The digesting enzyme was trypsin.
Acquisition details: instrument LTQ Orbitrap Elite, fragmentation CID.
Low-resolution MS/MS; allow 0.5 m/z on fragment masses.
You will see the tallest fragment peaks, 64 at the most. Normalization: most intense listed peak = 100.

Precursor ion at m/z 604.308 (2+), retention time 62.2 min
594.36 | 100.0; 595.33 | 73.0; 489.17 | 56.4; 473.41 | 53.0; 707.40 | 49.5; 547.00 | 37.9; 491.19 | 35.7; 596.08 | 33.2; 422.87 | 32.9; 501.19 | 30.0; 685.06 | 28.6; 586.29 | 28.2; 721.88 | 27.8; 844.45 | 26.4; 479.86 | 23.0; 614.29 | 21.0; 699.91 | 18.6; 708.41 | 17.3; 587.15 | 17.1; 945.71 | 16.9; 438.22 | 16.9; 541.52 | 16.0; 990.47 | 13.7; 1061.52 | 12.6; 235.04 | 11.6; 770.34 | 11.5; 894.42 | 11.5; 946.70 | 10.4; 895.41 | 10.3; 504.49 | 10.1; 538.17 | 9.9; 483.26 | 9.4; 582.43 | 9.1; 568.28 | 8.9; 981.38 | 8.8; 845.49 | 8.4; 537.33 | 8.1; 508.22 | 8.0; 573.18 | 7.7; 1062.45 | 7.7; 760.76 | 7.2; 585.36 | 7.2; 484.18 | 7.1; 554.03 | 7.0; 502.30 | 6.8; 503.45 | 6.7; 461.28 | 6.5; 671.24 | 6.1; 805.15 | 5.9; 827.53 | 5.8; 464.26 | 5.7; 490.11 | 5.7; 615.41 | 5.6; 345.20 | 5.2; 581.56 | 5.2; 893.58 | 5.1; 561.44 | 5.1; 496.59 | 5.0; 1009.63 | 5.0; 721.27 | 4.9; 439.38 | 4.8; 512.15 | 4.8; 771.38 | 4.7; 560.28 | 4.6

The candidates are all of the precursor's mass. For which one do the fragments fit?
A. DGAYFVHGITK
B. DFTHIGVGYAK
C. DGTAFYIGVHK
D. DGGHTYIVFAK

Answer: B
b and y ion matches: 4 for A, 16 for B, 3 for C and 6 for D.

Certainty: 99%
Fragment ions: 235.04 (a2), 422.87 (y8²⁺), 438.22 (y4), 439.38 (y4 isotope), 464.26 (y9-H2O²⁺), 473.41 (y9²⁺), 483.26 (b4-H2O), 501.19 (b4), 502.30 (b4 isotope), 537.33 (y5), 547.00 (y10²⁺), 586.29 (a5), 594.36 (y6), 614.29 (b5), 615.41 (b5 isotope), 671.24 (b6), 707.40 (y7), 708.41 (y7 isotope), 770.34 (b7), 771.38 (b7 isotope), 844.45 (y8), 845.49 (y8 isotope), 990.47 (b9), 1061.52 (b10), 1062.45 (b10 isotope)